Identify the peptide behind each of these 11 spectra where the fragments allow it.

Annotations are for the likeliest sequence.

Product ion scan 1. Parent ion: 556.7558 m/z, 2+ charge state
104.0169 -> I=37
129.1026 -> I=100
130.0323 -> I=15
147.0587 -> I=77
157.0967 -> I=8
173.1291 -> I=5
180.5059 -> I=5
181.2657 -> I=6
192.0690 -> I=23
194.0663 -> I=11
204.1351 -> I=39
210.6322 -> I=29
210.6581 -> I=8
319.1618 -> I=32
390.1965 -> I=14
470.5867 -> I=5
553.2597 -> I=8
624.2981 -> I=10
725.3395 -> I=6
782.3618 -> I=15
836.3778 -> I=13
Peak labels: 204.14 y2 | 319.16 y3 | 390.20 y4 | 553.26 y5 | 624.30 y6 | 725.34 y7 | 782.36 y8 | 157.10 b2 | 129.10 a2
Peptide: GVC[+71.0371]GTAYAN[+0.9840]GK, strong, 90%

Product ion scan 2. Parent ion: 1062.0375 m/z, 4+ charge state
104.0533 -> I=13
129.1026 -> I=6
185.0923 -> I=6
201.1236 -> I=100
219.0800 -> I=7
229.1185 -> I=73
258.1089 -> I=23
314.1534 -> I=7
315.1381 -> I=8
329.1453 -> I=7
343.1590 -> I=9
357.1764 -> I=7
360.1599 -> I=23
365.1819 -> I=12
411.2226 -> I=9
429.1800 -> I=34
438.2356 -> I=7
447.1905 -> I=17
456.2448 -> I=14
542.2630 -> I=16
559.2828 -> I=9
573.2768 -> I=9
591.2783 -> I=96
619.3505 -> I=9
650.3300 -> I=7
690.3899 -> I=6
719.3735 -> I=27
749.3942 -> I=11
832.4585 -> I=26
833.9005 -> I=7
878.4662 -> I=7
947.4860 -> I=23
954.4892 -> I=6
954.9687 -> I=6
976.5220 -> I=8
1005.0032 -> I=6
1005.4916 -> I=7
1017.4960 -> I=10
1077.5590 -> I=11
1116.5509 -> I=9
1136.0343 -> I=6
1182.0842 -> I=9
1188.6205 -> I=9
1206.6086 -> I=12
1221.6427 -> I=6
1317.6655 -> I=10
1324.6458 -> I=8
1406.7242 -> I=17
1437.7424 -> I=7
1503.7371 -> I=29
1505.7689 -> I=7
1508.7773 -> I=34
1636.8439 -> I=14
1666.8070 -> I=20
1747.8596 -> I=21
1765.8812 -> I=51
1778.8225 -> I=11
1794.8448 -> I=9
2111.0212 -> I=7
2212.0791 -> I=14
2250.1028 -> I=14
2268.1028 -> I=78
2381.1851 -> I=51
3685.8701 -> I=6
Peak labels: 365.18 y2 | 591.28 y4 | 719.37 y5 | 832.46 y6 | 947.49 y7 | 1188.62 y9 | 1317.67 y10 | 1503.74 y12 | 1666.81 y13 | 833.90 y13 2+ | 1794.84 y14 | 1005.00 y16 2+ | 2268.10 y19 | 2381.19 y20 | 3685.87 y32 | 229.12 b2 | 360.16 b3 | 447.19 b4 | 1017.50 b9 | 1116.55 b10 | 1324.65 b12 | 1437.74 b13 | 1508.78 b14 | 1636.84 b15 | 1765.88 b16 | 129.10 y1-H2O | 650.33 y10-H2O 2+ | 2250.10 y19-H2O | 1182.08 y20-H2O 2+ | 429.18 b4-H2O | 542.26 b5-H2O | 1747.86 b16-H2O | 201.12 a2 | 219.08 int. MS | 258.11 int. QE | 329.15 int. AQE | 357.18 int. ENL | 456.24 int. ENLV | 104.05 imm(M)
Peptide: DIMSLTENLVAHIAQEVLGTTTIQYGEEQIDLKPEW[Dioxidation]K, strong, 90%
Mass error: +0.2 ppm

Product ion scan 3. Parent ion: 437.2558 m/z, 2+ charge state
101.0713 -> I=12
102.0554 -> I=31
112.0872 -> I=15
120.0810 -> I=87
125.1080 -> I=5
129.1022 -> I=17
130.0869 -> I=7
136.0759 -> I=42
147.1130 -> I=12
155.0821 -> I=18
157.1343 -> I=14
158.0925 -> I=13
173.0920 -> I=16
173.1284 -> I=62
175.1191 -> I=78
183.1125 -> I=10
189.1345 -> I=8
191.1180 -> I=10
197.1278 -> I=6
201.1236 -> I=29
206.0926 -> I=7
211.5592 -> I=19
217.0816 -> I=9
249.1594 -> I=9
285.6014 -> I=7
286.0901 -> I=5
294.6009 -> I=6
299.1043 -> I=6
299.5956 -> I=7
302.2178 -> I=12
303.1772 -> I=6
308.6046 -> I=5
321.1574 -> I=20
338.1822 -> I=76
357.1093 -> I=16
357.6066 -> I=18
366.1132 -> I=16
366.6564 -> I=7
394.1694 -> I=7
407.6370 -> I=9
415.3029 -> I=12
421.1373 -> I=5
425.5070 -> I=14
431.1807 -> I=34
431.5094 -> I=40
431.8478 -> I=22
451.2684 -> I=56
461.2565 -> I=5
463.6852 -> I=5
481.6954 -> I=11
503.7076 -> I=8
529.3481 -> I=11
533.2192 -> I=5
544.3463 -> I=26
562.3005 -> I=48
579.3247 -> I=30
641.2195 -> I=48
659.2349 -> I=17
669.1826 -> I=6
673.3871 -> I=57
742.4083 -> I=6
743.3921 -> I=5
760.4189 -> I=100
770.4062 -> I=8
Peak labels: 175.12 y1 | 544.35 y4 | 673.39 y5 | 760.42 y6 | 201.12 b2 | 158.09 y1-NH3 | 742.41 y6-H2O | 743.39 y6-NH3 | 183.11 b2-H2O | 173.13 a2 | 102.06 imm(E) | 112.09 imm(R-NH3)
Peptide: LSEE[Methyl]LLR, weak, 50%; alternatively LSEELLR[Methyl], very weak, 10%
These differ only in where the modification sits.

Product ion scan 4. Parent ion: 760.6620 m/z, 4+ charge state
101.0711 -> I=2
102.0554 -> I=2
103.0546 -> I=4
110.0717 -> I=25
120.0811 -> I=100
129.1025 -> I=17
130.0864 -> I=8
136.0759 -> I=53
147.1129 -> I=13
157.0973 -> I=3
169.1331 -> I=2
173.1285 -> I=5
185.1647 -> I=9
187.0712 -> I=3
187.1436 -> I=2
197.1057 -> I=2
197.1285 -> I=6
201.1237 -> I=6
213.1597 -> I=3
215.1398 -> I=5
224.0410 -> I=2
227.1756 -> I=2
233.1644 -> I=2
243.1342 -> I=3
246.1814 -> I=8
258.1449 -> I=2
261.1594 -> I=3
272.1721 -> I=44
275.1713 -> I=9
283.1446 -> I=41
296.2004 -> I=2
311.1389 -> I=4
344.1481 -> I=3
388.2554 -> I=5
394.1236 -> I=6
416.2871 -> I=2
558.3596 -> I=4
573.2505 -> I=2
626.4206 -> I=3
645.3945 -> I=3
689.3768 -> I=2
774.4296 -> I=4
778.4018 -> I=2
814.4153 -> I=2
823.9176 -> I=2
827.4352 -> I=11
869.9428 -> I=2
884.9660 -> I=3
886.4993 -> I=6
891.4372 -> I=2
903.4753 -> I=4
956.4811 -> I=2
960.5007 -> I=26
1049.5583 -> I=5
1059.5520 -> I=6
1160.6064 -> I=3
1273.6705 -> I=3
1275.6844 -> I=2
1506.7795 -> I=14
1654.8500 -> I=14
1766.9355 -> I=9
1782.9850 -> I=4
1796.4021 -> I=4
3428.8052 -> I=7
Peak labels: 147.11 y1 | 275.17 y3 | 388.26 y4 | 558.36 y6 | 645.39 y7 | 774.43 y8 | 903.48 y9 | 960.50 y10 | 1059.55 y11 | 1160.61 y12 | 213.16 b2 | 689.38 b12 2+ | 1506.78 b13 | 827.44 b14 2+ | 1766.94 b15 | 129.10 y1-H2O | 130.09 y1-NH3 | 201.12 y2-NH3 | 258.14 y3-NH3 | 185.16 a2 | 157.10 int. VG | 187.07 int. GE | 187.14 int. TI-CO | 197.13 int. TI-H2O | 215.14 int. TI | 227.18 int. II | 233.16 int. FI-CO | 243.13 int. IE | 261.16 int. FI | 102.06 imm(E) | 110.07 imm(H) | 120.08 imm(F)
Peptide: VLKE[Methyl]ENIEHGTIEFIITVGEESGLIGAK, very weak, 30%; alternatively VLKEE[Methyl]NIEHGTIEFIITVGEESGLIGAK, very weak, 30%; alternatively VLKEENIE[Methyl]HGTIEFIITVGEESGLIGAK, very weak, 25%
These differ only in where the modification sits.

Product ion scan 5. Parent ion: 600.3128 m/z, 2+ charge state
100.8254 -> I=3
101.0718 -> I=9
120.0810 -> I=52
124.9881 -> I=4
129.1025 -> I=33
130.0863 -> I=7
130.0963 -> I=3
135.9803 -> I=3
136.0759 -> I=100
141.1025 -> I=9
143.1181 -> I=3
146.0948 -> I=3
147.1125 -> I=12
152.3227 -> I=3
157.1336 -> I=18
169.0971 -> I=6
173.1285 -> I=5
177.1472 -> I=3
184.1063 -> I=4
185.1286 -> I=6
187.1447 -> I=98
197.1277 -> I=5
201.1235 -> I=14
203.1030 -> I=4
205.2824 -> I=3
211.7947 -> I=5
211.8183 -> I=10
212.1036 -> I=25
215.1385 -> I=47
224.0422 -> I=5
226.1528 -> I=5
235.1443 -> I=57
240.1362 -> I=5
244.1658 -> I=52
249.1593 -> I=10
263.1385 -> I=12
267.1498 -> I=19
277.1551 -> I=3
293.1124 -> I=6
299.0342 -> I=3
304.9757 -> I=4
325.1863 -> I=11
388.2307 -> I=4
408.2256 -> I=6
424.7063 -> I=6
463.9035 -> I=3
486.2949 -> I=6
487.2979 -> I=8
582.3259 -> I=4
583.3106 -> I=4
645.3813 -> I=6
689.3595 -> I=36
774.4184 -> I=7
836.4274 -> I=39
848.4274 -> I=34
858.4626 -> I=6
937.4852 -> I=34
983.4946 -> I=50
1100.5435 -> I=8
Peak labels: 147.11 y1 | 645.38 y5 | 774.42 y6 | 937.49 y7 | 1100.54 y8 | 263.14 b2 | 129.10 y1-H2O | 130.09 y1-NH3 | 235.14 a2 | 136.08 imm(Y)
Peptide: VYYEE[Methyl]LLEK, very weak, 35%; alternatively VYYEELLE[Methyl]K, very weak, 35%
These differ only in where the modification sits.

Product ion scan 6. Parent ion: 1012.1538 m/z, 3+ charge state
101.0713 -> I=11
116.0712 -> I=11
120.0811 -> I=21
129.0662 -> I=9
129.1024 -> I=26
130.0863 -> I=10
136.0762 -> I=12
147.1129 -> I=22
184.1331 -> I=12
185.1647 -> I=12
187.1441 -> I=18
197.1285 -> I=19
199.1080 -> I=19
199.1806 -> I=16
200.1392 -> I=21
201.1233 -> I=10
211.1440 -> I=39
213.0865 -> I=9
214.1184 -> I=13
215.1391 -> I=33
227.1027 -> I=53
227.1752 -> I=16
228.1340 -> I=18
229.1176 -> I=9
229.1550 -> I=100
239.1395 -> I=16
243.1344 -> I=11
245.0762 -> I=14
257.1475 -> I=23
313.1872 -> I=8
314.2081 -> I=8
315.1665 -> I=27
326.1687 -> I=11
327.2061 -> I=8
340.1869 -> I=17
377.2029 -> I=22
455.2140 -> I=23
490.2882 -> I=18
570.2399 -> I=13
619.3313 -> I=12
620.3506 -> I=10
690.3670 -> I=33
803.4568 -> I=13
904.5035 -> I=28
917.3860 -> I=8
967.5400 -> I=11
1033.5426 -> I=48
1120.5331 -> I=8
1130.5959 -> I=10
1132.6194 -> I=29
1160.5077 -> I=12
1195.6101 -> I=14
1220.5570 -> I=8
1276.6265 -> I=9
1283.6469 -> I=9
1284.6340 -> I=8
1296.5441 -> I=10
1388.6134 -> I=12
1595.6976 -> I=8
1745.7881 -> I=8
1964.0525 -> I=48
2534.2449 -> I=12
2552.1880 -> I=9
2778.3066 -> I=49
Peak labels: none made
Peptide: no reliable match

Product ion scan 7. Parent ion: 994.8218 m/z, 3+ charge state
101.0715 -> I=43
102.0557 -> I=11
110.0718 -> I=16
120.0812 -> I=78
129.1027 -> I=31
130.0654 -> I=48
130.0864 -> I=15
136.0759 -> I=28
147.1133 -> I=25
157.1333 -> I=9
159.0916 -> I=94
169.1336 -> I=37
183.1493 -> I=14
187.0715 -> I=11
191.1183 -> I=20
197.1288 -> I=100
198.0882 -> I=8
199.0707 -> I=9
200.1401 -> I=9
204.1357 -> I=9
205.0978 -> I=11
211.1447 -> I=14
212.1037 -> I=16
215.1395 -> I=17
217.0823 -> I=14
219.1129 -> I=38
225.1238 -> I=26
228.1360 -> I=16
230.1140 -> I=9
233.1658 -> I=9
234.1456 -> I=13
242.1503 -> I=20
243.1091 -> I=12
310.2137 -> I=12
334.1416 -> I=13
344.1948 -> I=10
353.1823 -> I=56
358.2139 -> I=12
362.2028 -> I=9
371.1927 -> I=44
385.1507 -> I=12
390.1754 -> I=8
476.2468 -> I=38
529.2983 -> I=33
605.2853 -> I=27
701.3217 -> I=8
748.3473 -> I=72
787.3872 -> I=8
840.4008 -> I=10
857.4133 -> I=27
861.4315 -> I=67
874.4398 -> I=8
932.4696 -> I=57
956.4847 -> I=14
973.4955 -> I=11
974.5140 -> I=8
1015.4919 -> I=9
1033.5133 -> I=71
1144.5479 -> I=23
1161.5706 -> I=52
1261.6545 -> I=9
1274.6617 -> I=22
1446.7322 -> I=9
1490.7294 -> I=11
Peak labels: 147.11 y1 | 234.15 y2 | 362.20 y3 | 476.25 y4 | 605.29 y5 | 748.35 y6 | 861.43 y7 | 932.47 y8 | 1033.51 y9 | 1161.57 y10 | 1274.66 y11 | 1490.73 y13 | 219.11 b2 | 874.44 b9 | 973.50 b10 | 129.10 y1-H2O | 130.09 y1-NH3 | 344.19 y3-H2O | 230.11 y4-NH3 2+ | 1015.49 y9-H2O | 1144.55 y10-NH3 | 701.32 b7-NH3 | 857.41 b9-NH3 | 956.48 b10-NH3 | 191.12 a2 | 187.07 int. GE | 199.07 int. SE-H2O | 200.14 int. IN-CO | 205.10 int. FG | 217.08 int. SE | 228.14 int. IN | 242.15 int. IQ | 243.11 int. NQ | 334.14 int. FGE | 353.18 int. EIQ-H2O | 371.19 int. EIQ | 101.07 imm(Q) | 102.06 imm(E) | 120.08 imm(F) | 159.09 imm(W)
Peptide: AFINGNTGVVFGEWSEIQTAIE[Methyl]ENQSK, strong, 85%
Mass error: +1.0 ppm

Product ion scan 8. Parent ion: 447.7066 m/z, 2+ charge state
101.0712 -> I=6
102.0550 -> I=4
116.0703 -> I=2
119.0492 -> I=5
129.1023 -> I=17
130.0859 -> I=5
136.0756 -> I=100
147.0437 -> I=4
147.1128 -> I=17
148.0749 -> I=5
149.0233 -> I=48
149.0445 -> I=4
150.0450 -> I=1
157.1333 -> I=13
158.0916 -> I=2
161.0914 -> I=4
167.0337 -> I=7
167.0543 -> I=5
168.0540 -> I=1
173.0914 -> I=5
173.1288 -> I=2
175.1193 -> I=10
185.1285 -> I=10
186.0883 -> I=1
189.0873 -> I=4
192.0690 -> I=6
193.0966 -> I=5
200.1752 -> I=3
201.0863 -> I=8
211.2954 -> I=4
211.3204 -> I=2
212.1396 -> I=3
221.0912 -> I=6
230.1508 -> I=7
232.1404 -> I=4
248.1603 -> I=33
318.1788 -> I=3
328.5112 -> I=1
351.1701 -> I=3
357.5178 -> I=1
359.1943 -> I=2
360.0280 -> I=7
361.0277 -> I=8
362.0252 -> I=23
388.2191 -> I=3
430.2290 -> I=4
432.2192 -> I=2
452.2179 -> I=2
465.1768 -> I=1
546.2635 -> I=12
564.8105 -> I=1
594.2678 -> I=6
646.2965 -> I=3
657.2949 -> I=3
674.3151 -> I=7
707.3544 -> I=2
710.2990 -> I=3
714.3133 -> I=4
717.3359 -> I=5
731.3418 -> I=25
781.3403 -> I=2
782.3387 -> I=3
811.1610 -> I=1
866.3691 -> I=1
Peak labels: 175.12 y1 | 318.18 y2 | 432.22 y3 | 546.26 y4 | 674.32 y5 | 731.34 y6 | 221.09 b2 | 158.09 y1-NH3 | 657.29 y5-NH3 | 714.31 y6-NH3 | 193.10 a2 | 101.07 imm(Q) | 136.08 imm(Y)
Peptide: YGQNNE[Methyl]R, strong, 90%
Mass error: -0.6 ppm

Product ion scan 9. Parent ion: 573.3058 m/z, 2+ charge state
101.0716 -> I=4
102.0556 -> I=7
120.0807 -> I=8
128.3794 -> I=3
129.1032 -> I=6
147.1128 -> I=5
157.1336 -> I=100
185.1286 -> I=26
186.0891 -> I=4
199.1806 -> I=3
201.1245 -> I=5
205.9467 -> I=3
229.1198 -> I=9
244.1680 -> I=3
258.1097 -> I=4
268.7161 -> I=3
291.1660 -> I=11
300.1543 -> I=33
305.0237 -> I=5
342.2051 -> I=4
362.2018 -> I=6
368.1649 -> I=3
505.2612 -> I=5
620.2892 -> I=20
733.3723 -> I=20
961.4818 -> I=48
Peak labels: 147.11 y1 | 291.17 y3 | 362.20 y4 | 505.26 y5 | 620.29 y6 | 733.37 y7 | 961.48 y9 | 185.13 b2 | 300.15 b3 | 129.10 y1-H2O | 157.13 a2 | 201.12 int. ID-CO | 229.12 int. ID
Peptide: AIDLIDE[Methyl]AGSK, weak, 55%; alternatively AIDLLDE[Methyl]AGSK, very weak, 30%
Mass alone cannot separate the I and L versions.

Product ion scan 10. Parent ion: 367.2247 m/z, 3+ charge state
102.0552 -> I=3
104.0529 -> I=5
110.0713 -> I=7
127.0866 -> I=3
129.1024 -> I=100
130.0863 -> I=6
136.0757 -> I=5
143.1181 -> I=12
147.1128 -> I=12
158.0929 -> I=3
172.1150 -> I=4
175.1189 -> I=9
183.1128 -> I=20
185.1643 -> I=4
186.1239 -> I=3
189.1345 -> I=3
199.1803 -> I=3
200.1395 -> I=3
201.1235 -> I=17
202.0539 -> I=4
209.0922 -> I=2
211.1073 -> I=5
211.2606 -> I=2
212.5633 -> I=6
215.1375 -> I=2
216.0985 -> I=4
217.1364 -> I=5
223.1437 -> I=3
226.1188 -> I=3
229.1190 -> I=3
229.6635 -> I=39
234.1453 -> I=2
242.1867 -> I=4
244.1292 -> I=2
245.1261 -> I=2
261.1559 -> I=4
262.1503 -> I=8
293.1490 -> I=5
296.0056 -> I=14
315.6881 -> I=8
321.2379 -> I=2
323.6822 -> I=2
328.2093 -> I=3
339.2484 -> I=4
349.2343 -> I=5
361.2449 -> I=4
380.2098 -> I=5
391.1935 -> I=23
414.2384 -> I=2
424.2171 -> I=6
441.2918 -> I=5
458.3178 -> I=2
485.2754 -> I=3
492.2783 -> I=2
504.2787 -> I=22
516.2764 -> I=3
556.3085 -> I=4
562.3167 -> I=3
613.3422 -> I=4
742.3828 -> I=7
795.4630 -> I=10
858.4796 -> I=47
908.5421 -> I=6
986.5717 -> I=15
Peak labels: 175.12 y1 | 458.32 y3 | 229.66 y3 2+ | 315.69 y5 2+ | 380.21 y6 2+ | 858.48 y7 | 986.57 y8 | 242.19 b2 | 158.09 y1-NH3 | 328.21 y2-NH3 | 441.29 y3-NH3 | 613.34 y5-NH3 | 742.38 y6-NH3 | 485.28 y8-NH3 2+ | 102.06 imm(E)
Peptide: LKVEGDLR[Methyl]R, strong, 90%
Mass error: +1.2 ppm

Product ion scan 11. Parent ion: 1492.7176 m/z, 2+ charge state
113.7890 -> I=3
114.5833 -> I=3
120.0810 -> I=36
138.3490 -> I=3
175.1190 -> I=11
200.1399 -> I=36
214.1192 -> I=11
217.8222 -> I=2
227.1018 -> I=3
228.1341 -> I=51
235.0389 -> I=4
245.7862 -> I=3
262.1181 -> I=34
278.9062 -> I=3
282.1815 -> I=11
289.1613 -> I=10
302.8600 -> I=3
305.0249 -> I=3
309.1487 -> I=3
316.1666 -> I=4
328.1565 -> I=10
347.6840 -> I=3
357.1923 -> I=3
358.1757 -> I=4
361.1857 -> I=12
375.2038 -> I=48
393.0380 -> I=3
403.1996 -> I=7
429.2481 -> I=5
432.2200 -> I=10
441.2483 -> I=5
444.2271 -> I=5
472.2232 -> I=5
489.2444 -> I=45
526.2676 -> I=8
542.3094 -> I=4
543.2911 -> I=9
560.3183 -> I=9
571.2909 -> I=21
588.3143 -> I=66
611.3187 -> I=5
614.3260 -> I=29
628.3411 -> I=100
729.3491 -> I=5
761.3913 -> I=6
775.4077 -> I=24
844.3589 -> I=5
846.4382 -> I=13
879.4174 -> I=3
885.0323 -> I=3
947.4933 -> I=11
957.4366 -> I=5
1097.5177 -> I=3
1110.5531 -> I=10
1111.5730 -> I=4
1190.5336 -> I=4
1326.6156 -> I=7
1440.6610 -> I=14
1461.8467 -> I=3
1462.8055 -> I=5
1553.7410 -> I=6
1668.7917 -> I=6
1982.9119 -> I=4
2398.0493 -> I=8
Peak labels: 175.12 y1 | 289.16 y2 | 432.22 y3 | 628.34 y5 | 775.41 y6 | 846.44 y7 | 947.49 y8 | 1110.55 y9 | 1326.62 y11 | 1440.66 y12 | 1553.74 y13 | 1668.79 y14 | 228.13 b2 | 375.20 b3 | 489.24 b4 | 588.31 b5 | 611.32 y5-NH3 | 1190.53 y21-NH3 2+ | 357.19 b3-H2O | 358.18 b3-NH3 | 472.22 b4-NH3 | 571.29 b5-NH3 | 200.14 a2 | 560.32 a5 | 214.12 int. NV | 227.10 int. PE | 262.12 int. FN | 316.17 int. AFP | 361.19 int. FNV | 120.08 imm(F)
Peptide: NLFNVPETSSNLDINSEYTAFPVE[Methyl]NR, strong, 90%
Mass error: +0.2 ppm

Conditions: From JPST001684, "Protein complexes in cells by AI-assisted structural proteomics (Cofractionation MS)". Sample: Bacillus subtilis subsp. subtilis str. 168. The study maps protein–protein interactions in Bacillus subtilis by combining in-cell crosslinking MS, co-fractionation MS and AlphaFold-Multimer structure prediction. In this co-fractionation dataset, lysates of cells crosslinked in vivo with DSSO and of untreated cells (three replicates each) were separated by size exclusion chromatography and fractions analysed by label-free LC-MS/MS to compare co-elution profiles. The sample was digested using trypsin. Data were collected on Q Exactive.